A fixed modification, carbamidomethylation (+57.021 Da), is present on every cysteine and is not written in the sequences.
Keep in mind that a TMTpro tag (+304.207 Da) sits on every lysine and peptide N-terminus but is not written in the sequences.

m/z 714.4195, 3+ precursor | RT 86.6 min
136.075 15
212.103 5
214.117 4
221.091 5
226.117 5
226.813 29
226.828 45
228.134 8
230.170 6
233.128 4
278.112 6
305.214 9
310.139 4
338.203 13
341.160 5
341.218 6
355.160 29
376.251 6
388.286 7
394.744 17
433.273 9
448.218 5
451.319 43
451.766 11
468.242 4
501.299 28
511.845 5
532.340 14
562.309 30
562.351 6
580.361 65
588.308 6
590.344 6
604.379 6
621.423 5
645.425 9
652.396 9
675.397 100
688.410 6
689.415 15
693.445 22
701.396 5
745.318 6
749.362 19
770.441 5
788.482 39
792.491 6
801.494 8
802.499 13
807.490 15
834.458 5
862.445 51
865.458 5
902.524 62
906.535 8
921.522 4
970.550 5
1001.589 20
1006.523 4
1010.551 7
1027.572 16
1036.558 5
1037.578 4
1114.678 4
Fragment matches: 451.319 = y1 | 580.361 = y2 | 693.445 = y3 | 807.490 = y4 | 970.550 = y5 | 1027.572 = y6 | 376.251 = b1 | 433.273 = b2 | 562.309 = b3 | 675.397 = b4 | 788.482 = b5 | 902.524 = b6 | 1001.589 = b7 | 1114.678 = b8 | 562.351 = y2-H2O | 1010.551 = y6-NH3 | 214.117 = int. NV | 221.091 = int. GY | 228.134 = int. IN | 278.112 = int. YN | 341.218 = int. LIN | 448.218 = int. IGYN | 136.075 = Imm-Y | 305.214 = intact tag
Suggested sequence: AGELINVIGYNIEK 99%
Mods: only the fixed ones; Chemical formula: C85[13C]14H163N19[15N]4O28; Theoretical neutral mass: 2140.2389 Da; Precursor error: -1.0 ppm; Cleavages seen: 13 of 13; From protein: Methionine aminopeptidase (map, Q6MQ36); Location: 139-152; Protein's organism: Bdellovibrio bacteriovorus; Neutral mass: 2140.237 Da

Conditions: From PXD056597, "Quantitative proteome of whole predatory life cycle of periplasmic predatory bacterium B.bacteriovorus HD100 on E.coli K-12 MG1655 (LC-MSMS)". Taxon: Bdellovibrio bacteriovorus HD100. Experimental condition: strain: HD100 and K-12 MG1655; material: cell pellet; genotype: wild type; medium: Ca/HEPES buffer. Enzyme used for proteolysis: trypsin. Recorded on Orbitrap Fusion Lumos.